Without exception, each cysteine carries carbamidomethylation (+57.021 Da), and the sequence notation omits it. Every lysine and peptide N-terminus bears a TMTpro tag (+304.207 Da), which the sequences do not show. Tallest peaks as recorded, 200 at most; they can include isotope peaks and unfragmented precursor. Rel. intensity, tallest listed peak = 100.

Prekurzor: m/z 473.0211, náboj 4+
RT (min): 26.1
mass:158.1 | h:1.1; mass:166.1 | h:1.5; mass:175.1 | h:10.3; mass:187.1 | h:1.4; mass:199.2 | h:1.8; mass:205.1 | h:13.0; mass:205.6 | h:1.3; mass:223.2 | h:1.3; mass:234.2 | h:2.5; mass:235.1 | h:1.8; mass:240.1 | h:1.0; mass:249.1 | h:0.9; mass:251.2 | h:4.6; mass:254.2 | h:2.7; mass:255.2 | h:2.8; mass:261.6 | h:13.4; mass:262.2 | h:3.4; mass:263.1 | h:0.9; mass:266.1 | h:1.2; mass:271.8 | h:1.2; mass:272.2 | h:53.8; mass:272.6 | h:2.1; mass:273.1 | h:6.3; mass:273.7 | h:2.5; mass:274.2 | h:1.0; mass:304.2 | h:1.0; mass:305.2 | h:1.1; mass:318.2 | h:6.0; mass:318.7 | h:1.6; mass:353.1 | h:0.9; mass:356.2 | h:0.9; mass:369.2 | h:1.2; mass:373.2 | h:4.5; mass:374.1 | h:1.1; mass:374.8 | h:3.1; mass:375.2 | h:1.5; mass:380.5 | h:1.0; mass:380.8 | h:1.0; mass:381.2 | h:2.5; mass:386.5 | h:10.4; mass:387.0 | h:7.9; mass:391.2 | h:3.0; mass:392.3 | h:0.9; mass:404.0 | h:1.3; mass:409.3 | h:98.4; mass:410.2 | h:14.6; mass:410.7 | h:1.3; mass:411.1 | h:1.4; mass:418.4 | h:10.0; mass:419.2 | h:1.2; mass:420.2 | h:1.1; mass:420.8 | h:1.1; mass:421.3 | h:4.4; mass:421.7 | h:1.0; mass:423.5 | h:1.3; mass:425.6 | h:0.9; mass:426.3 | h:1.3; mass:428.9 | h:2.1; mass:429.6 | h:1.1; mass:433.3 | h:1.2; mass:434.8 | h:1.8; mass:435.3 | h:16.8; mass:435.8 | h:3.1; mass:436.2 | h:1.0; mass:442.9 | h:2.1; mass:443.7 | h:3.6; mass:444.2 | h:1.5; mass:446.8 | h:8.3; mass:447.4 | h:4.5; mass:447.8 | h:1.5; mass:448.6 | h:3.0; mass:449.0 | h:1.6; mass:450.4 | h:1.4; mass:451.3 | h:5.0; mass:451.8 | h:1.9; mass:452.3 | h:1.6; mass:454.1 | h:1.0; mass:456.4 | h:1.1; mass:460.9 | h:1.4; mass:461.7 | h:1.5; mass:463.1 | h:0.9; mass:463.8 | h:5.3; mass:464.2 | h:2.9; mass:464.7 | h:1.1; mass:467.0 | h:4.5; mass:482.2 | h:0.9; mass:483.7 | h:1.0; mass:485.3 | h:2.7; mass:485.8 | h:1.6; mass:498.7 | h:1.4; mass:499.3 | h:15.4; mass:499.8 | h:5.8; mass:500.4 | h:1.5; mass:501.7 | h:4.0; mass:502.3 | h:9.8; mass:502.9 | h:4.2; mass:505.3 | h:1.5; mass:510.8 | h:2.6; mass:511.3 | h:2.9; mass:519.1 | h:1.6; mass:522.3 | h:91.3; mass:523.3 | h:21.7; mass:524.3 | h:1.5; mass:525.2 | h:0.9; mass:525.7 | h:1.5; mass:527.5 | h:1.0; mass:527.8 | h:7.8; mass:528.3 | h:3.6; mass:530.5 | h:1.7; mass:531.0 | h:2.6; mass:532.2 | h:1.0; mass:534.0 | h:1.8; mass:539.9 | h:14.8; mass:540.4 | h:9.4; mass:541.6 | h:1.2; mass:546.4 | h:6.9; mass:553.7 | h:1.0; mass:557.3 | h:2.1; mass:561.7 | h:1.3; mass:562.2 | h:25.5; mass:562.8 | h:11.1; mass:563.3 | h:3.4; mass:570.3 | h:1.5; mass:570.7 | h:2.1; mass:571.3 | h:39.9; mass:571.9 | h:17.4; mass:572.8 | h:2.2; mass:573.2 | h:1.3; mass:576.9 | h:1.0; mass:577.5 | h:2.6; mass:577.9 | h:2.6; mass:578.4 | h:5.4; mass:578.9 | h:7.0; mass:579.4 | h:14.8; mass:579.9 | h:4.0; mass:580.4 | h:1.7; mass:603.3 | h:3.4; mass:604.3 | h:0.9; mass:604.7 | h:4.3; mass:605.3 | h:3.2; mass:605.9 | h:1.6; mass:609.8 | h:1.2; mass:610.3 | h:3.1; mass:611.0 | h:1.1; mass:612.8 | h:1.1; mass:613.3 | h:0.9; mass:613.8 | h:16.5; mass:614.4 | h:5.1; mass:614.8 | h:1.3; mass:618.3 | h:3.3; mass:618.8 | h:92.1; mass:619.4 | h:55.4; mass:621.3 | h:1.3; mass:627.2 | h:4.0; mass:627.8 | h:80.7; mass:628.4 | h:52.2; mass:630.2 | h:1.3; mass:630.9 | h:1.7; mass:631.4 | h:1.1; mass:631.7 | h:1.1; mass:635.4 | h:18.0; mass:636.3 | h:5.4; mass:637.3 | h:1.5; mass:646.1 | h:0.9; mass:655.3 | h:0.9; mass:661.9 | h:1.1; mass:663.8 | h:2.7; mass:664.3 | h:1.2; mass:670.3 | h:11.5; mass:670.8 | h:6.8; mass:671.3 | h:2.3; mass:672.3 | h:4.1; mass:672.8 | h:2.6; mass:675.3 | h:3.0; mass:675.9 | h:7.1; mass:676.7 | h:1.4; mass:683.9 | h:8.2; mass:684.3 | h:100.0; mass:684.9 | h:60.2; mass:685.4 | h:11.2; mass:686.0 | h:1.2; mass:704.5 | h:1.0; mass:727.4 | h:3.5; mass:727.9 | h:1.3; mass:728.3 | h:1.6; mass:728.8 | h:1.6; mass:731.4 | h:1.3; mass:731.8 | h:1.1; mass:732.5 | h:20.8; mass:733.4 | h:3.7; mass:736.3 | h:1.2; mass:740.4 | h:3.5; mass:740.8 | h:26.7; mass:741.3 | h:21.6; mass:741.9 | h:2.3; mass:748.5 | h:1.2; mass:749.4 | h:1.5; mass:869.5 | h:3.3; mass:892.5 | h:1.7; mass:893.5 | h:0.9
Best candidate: LQGEHQGSLIIHPR [secure]
Elemental formula: C77[13C]7H138N24[15N]2O23
Theoretical neutral mass: 1888.0604 Da
Precursor error: -2.7 ppm
Bonds covered: 12 of 13
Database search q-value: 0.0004
Source protein: Protein-tyrosine kinase 2-beta (PTK2B, Q14289)
Position in protein: 354-367
Observed mass: 1888.055 Da
Peaks accounted for: 175.1 (y1), 205.1 (y3²⁺), 254.2 (y2-H2O), 261.6 (y4²⁺), 272.2 (y2), 409.3 (y3), 410.2 (y3 M+1), 418.4 (b1), 419.2 (b1 M+1), 435.3 (b5²⁺), 446.8 (y8²⁺), 499.3 (b6²⁺), 510.8 (y9²⁺), 522.3 (y4), 523.3 (y4 M+1), 546.4 (b2), 562.8 (b8-NH3²⁺ or b8-H2O²⁺), 571.3 (b8²⁺), 579.4 (y10²⁺), 603.3 (b3), 604.3 (b3 M+1), 618.8 (b9-H2O²⁺), 627.8 (b9²⁺), 635.4 (y5), 636.3 (y5 M+1), 672.3 (y12²⁺), 684.3 (b10²⁺), 732.5 (b4), 733.4 (b4 M+1), 740.8 (b11²⁺), 869.5 (b5)

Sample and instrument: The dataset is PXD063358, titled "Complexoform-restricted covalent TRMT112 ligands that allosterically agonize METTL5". Species: Homo sapiens. Sample conditions: strain: Ramos; material: cells; extract: streptavidin enrichment of probe-labelled proteins (protein-directed ABPP); method: TMT multiplex, MS3, Orbitrap; multiplexed conditions: DMSO or competitors FWG-1A, FWG-1B, FWG-2A, FWG-2B (50 µM, 3 h) followed by alkyne probes FWG-3A, FWG-3B, FWG-4A, FWG-4B (10 µM, 1 h); fraction: 07. The digestion used trypsin. Fragmented using CID. The fragment scans are low resolution (about ±0.5 m/z).